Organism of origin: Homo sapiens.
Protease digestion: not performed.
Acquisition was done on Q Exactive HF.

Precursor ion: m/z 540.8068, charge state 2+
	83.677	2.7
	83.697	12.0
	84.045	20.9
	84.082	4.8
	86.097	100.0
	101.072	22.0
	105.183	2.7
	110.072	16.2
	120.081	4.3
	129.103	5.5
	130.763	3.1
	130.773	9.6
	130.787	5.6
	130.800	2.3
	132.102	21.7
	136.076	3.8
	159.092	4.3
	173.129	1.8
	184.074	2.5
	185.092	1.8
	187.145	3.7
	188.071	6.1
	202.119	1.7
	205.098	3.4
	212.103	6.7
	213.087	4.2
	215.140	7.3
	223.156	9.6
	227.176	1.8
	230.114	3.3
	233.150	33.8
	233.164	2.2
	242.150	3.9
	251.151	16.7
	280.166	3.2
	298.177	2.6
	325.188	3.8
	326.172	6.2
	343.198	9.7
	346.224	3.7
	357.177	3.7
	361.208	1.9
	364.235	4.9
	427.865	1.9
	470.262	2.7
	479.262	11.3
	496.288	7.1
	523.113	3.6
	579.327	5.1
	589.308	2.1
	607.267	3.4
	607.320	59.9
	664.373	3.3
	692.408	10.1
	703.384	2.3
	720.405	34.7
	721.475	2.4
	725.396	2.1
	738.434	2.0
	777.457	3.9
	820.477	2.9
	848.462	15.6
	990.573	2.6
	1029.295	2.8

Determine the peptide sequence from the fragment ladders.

Precursor m/z = 540.8068, charge = 2+, neutral mass = 1079.599 Da.

The y ladder begins at 19.018 (water plus a proton) and is read from the C-terminus:
y1 132.102: +113.084 = L/I
y2 233.150: +101.048 = T
y3 361.208: +128.058 = Q
Last y -> MH+ (whole peptide): 719.40 = residues not identified by this step

b fragments, read from the N-terminus, starting with one proton (1.007):
b2 251.151: +250.144 = a gap consistent with H + L/I
b3 364.235: +113.084 = L/I
b4 479.262: +115.027 = D
b5 607.320: +128.058 = Q
b6 720.405: +113.085 = L/I
b7 848.462: +128.057 = Q
Remainder from the last b ion to MH+ minus water: 214.13 = a gap consistent with L/I + T

These steps get as far as <gap 250.144>LDQLQTL, leaving the gaps open. Mass does not tell L from I, so L stands for either.

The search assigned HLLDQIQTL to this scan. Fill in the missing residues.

Gap 250.144 -> HL (250.143)
The peptide's calculated mass is 1079.598 Da.

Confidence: 0.99
Peak labels: 86.097 (imm L/I) | 607.320 (b5+) | 720.405 (b6+) | 233.150 (y2+) | 101.072 (imm Q) | 132.102 (y1+) | 84.045 (imm Q-NH3) | 251.151 (b2+) | 110.072 (imm H) | 848.462 (b7+) | 479.262 (b4+) | 692.408 (a6+) | 343.198 (y3-H2O+) | 223.156 (a2+) | 215.140 (y2-H2O+) | 212.103 (internal QT-H2O) | 579.327 (a5+) | 364.235 (b3+) | 242.150 (internal QI) | 346.224 (b3-H2O+) | 357.177 (internal LDQ) | 230.114 (internal QT) | 470.262 (internal LLDQ) | 703.384 (b6-NH3+) | 589.308 (b5-H2O+) | 361.208 (y3+) | 227.176 (internal LL) | 202.119 (internal QT-CO)